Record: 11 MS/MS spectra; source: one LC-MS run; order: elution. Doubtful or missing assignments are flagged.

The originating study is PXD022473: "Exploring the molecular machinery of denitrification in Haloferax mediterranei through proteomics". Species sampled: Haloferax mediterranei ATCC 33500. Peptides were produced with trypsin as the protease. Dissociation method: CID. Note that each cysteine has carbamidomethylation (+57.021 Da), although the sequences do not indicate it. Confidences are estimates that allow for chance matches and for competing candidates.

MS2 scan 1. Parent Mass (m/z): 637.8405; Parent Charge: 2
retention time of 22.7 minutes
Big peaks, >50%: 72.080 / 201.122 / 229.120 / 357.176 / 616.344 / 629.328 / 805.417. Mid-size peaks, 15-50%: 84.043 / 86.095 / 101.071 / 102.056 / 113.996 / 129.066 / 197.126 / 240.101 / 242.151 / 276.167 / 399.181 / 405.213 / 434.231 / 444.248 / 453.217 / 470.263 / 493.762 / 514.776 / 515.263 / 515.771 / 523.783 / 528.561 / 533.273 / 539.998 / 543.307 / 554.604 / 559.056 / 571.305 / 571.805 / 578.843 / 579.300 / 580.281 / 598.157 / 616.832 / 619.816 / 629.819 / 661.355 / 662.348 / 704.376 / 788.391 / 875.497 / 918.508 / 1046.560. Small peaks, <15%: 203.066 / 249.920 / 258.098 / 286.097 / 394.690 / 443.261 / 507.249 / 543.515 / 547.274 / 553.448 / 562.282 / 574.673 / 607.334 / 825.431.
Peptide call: VEQLTK[Carbamyl]QETR
Chance of being right: 0.90
Chemical formula: C52H91N17O20
Explained intensity: 54%
Backbone bonds with an ion: 7 of 9
Protein's organism: Haloferax mediterranei
Peak labels: {"y2": 276.167, "y3": 405.213, "y4": 533.273, "y5": 704.376, "y6": 805.417, "y7": 918.508, "y8": 1046.560, "y8++": 523.783, "b2": 229.120, "b3": 357.176, "b4": 470.263, "b5": 571.305, "y4-H2O": 515.263, "y6-NH3": 788.391, "y8-H2O++": 514.776, "y9-H2O++": 579.300, "a2": 201.122, "p-NH3++": 629.328, "internal QL": 242.151, "V immonium": 72.080, "L/I immonium": 86.095, "Q immonium": 101.071, "E immonium": 102.056}

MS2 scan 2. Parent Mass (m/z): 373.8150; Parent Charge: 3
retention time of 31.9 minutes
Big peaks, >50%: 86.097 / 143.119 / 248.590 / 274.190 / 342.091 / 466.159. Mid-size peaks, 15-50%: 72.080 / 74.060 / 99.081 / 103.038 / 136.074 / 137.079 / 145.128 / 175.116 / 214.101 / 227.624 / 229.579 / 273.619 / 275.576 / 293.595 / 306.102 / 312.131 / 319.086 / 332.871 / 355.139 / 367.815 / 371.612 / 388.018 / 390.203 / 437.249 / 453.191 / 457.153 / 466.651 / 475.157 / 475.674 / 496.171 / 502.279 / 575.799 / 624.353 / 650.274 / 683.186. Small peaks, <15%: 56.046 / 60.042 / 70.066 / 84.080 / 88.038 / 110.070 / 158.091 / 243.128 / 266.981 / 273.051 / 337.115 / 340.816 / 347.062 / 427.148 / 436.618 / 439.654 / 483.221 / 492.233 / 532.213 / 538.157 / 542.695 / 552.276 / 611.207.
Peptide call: GIEDDDYVR, carrying a calcium ion in place of two protons (+37.947 Da) at an undetermined site
Chance of being right: 0.90
Protein's organism: Haloferax mediterranei
Peak labels: {"y1": 175.116, "y2": 274.190, "y3": 437.249, "y4": 552.276, "y7++": 475.157, "b6": 683.186, "y1-NH3": 158.091, "y7-H2O++": 466.159, "y7-NH3++": 466.651, "a2": 143.119, "p-H2O+++": 367.815, "V immonium": 72.080, "L/I immonium": 86.097, "D immonium": 88.038, "Y immonium": 136.074}

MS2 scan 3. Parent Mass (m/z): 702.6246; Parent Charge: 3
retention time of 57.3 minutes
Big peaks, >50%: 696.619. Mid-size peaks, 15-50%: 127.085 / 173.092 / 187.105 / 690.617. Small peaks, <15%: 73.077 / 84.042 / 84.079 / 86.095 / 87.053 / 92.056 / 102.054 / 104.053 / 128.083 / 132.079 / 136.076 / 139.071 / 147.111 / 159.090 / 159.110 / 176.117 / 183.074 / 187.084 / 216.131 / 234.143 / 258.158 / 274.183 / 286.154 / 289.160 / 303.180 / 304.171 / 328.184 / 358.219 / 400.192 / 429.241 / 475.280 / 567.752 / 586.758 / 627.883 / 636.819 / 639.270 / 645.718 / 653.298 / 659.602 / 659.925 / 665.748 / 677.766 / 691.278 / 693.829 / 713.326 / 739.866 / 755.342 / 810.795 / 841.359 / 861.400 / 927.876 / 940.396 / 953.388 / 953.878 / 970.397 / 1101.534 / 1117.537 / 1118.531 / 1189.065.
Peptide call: EAGTTYEYTFEEGDAGISK with a calcium ion in place of two protons (+37.947 Da); the site is not settled
Chance of being right: 0.40
Runners-up: anything else (prob. 0.60)
Peak labels: {"y1": 147.111, "y2": 234.143, "y5": 475.280, "y12++": 677.766, "y17++": 953.388, "y18+++": 659.602, "y2-H2O": 216.131, "b2-H2O": 183.074, "a1": 102.054, "a2": 173.092, "p-H2O+++": 696.619, "E-H2O immonium": 84.042, "K-NH3 immonium": 84.079, "L/I immonium": 86.095, "Y immonium": 136.076}

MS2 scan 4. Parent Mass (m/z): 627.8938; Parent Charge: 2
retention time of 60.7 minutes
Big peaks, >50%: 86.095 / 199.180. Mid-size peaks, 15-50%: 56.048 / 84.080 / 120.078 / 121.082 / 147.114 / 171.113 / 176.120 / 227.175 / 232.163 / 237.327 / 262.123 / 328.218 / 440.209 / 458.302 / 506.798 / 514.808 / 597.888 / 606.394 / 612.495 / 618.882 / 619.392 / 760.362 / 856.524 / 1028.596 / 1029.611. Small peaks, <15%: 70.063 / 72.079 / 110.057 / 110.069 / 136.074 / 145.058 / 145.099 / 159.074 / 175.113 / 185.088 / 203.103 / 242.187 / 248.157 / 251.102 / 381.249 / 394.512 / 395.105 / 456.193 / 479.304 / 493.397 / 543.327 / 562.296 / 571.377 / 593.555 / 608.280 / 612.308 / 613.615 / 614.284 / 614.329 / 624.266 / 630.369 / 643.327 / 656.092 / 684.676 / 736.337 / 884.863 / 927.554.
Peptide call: ILTAGGK[Carbamyl]LPLTK
Chance of being right: 0.90
Chemical formula: C57H103N15O16
Explained intensity: 43%
Backbone bonds with an ion: 7 of 11
Protein's organism: Haloferax mediterranei
Peak labels: {"y1": 147.114, "y2": 248.157, "y4": 458.302, "y5": 571.377, "y8": 856.524, "y9": 927.554, "y10": 1028.596, "y10++": 514.808, "b2": 227.175, "b3": 328.218, "b4-H2O": 381.249, "a2": 199.180, "p-H2O++": 618.882, "P immonium": 70.063, "K-NH3 immonium": 84.080, "L/I immonium": 86.095}

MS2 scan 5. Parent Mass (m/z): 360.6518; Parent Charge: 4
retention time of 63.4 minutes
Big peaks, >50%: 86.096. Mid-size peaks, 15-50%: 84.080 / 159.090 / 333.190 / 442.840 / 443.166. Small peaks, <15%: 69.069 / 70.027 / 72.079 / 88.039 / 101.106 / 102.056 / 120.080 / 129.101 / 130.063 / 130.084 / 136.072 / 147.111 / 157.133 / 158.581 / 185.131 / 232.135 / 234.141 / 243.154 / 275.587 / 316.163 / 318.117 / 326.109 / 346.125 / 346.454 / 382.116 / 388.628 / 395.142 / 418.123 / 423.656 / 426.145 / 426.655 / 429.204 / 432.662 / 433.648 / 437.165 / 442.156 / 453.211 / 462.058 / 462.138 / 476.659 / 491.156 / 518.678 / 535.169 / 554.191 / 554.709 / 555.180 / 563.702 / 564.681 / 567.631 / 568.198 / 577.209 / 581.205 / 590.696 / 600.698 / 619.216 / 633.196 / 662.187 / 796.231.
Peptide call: IAEDFGSYDAWK + a calcium ion in place of two protons (+37.947 Da) (site open)
Chance of being right: 0.90
Protein's organism: Haloferax mediterranei
Peak labels: {"y1": 147.111, "y2": 333.190, "y7++": 432.662, "y9++": 563.702, "b2": 185.131, "b4": 429.204, "y1-H2O": 129.101, "y1-NH3": 130.084, "y2-NH3": 316.163, "y6-H2O++": 395.142, "y7-H2O++": 423.656, "y9-H2O++": 554.709, "y10-H2O++": 619.216, "a2": 157.133, "K-NH3 immonium": 84.080, "L/I immonium": 86.096, "D immonium": 88.039, "K immonium": 101.106, "E immonium": 102.056, "F immonium": 120.080, "W immonium": 159.090}

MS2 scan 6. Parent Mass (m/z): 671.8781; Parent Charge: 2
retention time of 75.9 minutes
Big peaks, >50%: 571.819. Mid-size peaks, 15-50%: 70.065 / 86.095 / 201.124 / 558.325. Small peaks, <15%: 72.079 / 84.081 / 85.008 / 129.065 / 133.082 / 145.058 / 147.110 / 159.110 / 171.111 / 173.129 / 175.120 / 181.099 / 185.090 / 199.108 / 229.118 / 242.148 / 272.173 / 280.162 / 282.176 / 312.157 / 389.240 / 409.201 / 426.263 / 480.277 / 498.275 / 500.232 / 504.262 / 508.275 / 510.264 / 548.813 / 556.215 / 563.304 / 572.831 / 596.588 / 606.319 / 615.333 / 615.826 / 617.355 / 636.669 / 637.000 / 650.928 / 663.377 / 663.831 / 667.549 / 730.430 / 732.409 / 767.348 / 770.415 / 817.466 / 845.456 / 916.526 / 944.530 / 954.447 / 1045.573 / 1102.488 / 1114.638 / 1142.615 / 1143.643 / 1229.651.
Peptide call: LSPT[Formyl]VSIIDIEK
Chance of being right: 0.60
Runners-up: LSPTVS[Formyl]IIDIEK (prob. 0.30)
Positional isomers that this scan does not fully resolve.
Protein's organism: Haloferax mediterranei
Peak labels for the first candidate: {"y1": 147.110, "y3": 389.240, "y4": 504.262, "y5": 617.355, "y6": 730.430, "y7": 817.466, "y8": 916.526, "y9": 1045.573, "y10": 1142.615, "y10++": 571.819, "y11": 1229.651, "y11++": 615.333, "b2": 201.124, "y10-NH3++": 563.304, "y11-H2O++": 606.319, "b3-H2O": 280.162, "b4-H2O": 409.201, "b5-H2O": 508.275, "a2": 173.129, "internal SP": 185.090, "internal T[Formyl]V": 229.118, "P immonium": 70.065, "V immonium": 72.079, "K-NH3 immonium": 84.081, "L/I immonium": 86.095}

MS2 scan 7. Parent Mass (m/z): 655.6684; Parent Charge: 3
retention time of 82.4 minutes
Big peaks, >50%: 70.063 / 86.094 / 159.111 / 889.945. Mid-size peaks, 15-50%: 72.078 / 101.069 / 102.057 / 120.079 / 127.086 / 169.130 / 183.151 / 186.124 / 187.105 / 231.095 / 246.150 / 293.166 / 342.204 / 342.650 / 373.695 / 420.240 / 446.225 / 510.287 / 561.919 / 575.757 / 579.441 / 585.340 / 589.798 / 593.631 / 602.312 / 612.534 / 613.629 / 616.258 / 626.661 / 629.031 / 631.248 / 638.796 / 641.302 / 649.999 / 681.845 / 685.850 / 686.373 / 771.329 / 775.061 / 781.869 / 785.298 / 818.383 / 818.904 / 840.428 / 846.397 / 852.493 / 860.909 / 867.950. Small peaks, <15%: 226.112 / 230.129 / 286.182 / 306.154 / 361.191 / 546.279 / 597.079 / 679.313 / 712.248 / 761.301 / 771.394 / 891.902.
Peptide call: no confident match

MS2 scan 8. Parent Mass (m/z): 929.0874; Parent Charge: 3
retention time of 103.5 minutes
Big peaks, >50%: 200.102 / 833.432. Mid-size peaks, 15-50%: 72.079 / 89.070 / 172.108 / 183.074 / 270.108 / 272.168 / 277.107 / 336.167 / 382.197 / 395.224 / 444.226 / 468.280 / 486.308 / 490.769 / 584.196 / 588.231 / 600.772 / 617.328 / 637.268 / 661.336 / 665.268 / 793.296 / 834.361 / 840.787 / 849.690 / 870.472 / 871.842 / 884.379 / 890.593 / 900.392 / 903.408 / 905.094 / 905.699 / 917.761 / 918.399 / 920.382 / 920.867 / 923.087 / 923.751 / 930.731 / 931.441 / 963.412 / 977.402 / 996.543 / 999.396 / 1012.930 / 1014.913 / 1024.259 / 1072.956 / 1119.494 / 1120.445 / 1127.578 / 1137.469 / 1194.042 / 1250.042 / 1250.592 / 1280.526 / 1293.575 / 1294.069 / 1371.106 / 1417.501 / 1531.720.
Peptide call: unidentified

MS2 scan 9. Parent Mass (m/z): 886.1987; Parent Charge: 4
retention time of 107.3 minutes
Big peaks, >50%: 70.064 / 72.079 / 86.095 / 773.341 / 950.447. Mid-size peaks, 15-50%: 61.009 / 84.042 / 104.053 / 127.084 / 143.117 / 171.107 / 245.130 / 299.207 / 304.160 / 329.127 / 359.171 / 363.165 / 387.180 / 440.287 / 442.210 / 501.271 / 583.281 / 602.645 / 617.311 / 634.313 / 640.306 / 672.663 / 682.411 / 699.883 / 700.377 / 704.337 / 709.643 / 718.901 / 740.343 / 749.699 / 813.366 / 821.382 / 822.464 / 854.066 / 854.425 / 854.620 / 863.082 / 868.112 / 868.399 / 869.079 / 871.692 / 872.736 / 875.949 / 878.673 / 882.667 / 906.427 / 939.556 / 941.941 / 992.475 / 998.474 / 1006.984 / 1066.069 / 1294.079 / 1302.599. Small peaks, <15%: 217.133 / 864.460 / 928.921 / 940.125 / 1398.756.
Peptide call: LGIGVELTGVPFNTMLSK[Carbamyl]YAQNTYKPEGGEER
Chance of being right: 0.40
Runners-up: anything else (prob. 0.60)
Peak labels: {"y2": 304.160, "y7": 773.341, "y7++": 387.180, "y10++": 583.281, "y11++": 640.306, "y12++": 704.337, "y14++": 821.382, "y16++": 950.447, "y17++": 1006.984, "y22+++": 868.399, "b5": 440.287, "b7": 682.411, "b10": 939.556, "b14": 1398.756, "y8-H2O++": 442.210, "y16-NH3++": 941.941, "y17-NH3++": 998.474, "b9-H2O": 822.464, "a2": 143.117, "internal PF-CO": 217.133, "internal PF": 245.130, "internal PFN": 359.171, "internal FNT": 363.165, "P immonium": 70.064, "V immonium": 72.079, "L/I immonium": 86.095, "M immonium": 104.053}

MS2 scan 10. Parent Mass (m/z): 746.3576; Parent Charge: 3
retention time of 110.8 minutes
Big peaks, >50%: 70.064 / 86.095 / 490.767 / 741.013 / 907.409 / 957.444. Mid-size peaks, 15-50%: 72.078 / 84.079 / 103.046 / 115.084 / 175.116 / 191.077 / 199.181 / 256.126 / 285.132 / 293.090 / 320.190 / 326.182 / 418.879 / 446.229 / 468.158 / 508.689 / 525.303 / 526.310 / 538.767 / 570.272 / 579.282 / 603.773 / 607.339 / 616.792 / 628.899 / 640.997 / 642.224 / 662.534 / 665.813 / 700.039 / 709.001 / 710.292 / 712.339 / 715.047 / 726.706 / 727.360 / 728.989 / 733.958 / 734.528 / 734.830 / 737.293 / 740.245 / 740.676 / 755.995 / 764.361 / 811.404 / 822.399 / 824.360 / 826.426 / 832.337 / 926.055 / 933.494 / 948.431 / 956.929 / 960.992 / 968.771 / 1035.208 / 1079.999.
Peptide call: no reliable match

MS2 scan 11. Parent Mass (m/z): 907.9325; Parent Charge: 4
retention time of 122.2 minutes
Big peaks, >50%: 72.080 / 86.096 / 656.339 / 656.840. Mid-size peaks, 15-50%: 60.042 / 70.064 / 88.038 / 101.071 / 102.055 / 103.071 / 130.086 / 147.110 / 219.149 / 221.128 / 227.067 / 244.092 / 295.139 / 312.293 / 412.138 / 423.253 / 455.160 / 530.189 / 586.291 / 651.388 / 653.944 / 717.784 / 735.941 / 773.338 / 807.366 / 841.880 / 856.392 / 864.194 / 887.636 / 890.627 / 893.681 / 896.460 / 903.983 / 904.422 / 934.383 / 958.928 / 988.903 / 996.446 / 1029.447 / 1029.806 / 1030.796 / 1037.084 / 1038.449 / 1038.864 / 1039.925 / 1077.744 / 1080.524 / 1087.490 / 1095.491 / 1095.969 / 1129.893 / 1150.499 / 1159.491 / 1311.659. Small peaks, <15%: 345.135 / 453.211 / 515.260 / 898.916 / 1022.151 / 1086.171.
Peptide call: unidentified